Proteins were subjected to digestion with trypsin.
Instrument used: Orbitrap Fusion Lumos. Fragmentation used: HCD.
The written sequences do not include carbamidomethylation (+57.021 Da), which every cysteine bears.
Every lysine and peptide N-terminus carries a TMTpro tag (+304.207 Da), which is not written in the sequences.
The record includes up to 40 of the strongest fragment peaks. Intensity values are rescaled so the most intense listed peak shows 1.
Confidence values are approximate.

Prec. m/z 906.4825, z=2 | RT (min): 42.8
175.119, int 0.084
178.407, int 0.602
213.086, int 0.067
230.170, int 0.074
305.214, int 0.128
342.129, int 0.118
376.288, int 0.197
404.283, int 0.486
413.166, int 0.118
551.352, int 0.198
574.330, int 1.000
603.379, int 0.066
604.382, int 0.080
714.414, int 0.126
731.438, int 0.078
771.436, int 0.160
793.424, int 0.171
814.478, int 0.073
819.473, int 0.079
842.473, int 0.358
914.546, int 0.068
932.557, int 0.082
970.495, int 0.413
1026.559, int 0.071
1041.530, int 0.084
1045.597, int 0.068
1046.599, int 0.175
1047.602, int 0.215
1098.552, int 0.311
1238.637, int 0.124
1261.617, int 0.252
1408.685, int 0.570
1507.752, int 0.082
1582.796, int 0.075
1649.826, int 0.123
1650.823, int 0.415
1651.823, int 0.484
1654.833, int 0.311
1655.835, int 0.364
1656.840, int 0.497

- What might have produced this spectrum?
  VFYGAPSPDGALGTR (0.99)

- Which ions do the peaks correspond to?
  574.33 y6
1408.69 y14
404.28 b1
970.50 y10
842.47 b5
1098.55 y12
1261.62 y13
551.35 b2
376.29 a1
771.44 b4
305.21 cleaved tag
714.41 b3
1238.64 b9
1041.53 y11
175.12 y1
814.48 a5
1026.56 b7
213.09 internal PD

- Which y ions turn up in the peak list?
  y1, y6, y10, y11, y12, y13 and y14.